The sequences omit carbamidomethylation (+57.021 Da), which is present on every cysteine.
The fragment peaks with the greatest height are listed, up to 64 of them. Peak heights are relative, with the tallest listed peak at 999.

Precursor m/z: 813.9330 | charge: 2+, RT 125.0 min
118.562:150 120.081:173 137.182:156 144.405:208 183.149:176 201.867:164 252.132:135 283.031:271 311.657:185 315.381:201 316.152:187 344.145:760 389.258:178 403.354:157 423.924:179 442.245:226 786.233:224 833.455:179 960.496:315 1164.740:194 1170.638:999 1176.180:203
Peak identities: 960.496 is y9, 1170.638 is y11, 344.145 is b3, 316.152 is a3
First choice: DDIIPLDQVSALEAK (low, 60%) / other (low, 40%)
Observed mass: 1625.851 Da

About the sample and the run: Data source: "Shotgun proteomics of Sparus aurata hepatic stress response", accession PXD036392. Sampled organism(s): Sparus aurata. Cleaved with trypsin. Instrument = Q Exactive.